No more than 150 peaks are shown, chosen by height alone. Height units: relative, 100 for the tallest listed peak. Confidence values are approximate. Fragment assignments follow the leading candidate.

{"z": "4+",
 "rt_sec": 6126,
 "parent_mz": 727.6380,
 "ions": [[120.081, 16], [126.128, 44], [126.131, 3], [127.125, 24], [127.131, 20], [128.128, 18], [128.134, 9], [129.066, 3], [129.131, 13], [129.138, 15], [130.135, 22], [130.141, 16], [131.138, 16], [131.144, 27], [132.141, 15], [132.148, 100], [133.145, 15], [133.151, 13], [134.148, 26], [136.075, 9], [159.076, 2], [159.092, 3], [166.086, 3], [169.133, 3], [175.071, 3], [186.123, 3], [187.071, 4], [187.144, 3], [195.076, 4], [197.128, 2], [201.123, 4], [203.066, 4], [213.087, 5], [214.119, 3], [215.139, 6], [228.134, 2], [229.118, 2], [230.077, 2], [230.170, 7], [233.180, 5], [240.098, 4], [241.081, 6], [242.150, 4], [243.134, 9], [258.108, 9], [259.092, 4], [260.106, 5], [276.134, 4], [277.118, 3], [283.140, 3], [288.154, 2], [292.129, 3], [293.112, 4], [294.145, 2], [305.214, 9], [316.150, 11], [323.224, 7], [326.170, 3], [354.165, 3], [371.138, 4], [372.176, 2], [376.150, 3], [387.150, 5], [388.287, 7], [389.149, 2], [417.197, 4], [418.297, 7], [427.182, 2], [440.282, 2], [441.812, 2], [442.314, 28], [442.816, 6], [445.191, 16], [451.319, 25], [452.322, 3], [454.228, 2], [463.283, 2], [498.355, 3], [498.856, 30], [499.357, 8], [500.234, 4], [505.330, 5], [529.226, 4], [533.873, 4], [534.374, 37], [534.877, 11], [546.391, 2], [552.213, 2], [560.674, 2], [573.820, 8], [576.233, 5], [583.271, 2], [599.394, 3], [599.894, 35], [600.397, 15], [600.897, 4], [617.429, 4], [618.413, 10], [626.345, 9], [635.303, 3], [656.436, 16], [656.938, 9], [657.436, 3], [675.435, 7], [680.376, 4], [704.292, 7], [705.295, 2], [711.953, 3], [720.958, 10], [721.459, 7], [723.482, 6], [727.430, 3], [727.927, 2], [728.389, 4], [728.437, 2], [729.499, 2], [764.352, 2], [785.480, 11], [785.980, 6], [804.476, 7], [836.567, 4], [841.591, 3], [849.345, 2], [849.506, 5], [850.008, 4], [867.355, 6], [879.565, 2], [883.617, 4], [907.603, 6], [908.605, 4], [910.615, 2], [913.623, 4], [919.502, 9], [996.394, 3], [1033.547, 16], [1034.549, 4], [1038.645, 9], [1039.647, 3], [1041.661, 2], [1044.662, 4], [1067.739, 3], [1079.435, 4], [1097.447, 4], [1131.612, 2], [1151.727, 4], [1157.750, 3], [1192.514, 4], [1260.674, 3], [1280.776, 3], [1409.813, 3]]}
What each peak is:
| m/z | ion |
|---|---|
| 126.128 | tag reporter |
| 126.131 | tag reporter |
| 127.125 | tag reporter |
| 127.131 | tag reporter |
| 128.128 | tag reporter |
| 128.134 | tag reporter |
| 129.131 | tag reporter |
| 129.138 | tag reporter |
| 130.135 | tag reporter |
| 130.141 | tag reporter |
| 131.138 | tag reporter |
| 131.144 | tag reporter |
| 132.141 | tag reporter |
| 132.148 | tag reporter |
| 133.145 | tag reporter |
| 133.151 | tag reporter |
| 134.148 | tag reporter |
| 136.075 | imm Y |
| 175.071 | a(2) |
| 187.144 | TL-CO internal |
| 197.128 | TL-H2O internal |
| 201.123 | DL-CO internal |
| 203.066 | b(2) |
| 215.139 | TL internal |
| 229.118 | DL internal |
| 240.098 | QE-H2O internal |
| 241.081 | EE-H2O internal |
| 242.150 | LQ internal |
| 243.134 | LE internal |
| 258.108 | QE internal |
| 259.092 | EE internal |
| 260.106 | MQ internal |
| 288.154 | a(3) |
| 292.129 | QY internal |
| 293.112 | YE internal |
| 305.214 | tag ion |
| 316.150 | b(3) |
| 354.165 | EEL-H2O internal |
| 371.138 | EMQ-H2O internal |
| 372.176 | EEL internal |
| 387.150 | QEE internal |
| 389.149 | EMQ internal |
| 417.197 | a(4) |
| 427.182 | b(4)-H2O |
| 442.314 | y(2) 2+ |
| 442.816 | y(2) 2+ isotope |
| 445.191 | b(4) |
| 451.319 | y(1) |
| 452.322 | y(1) isotope |
| 498.856 | y(3) 2+ |
| 499.357 | y(3) 2+ isotope |
| 500.234 | LQEE internal |
| 534.374 | y(4) 2+ |
| 534.877 | y(4) 2+ isotope |
| 546.391 | LK(tmtpro) internal |
| 552.213 | EMQY internal |
| 576.233 | b(5) |
| 599.894 | y(5) 2+ |
| 600.397 | y(5) 2+ isotope |
| 600.897 | y(5) 2+ 2nd isotope |
| 617.429 | ALK(tmtpro) internal |
| 656.436 | y(6) 2+ |
| 656.938 | y(6) 2+ isotope |
| 657.436 | y(6) 2+ 2nd isotope |
| 704.292 | b(6) |
| 705.295 | b(6) isotope |
| 711.953 | y(7)-H2O 2+ |
| 720.958 | y(7) 2+ |
| 721.459 | y(7) 2+ isotope |
| 785.480 | y(8) 2+ |
| 785.980 | y(8) 2+ isotope |
| 849.345 | b(7)-H2O |
| 849.506 | y(9) 2+ |
| 850.008 | y(9) 2+ isotope |
| 867.355 | b(7) |
| 883.617 | y(2) |
| 996.394 | b(8) |
| 1067.739 | y(4) |
| 1079.435 | b(9)-H2O |
| 1097.447 | b(9) |
| 1192.514 | b(10)-H2O |
Call: SDLEMQYETLQEELMALK(tmtpro)K(tmtpro) 99%
Theoretical neutral mass: 2906.5266 Da; Precursor error: -1.3 ppm; Cleavages seen: 17 of 18; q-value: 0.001; From protein: Keratin, type I cytoskeletal 9 (KRT9, P35527); Measured neutral mass: 2906.523 Da; Order taken from the database: S1-D2

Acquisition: The sample is from Homo sapiens. The peptides come from proteins digested with trypsin. MS2 spectra: HCD, acquired on Orbitrap Exploris 480.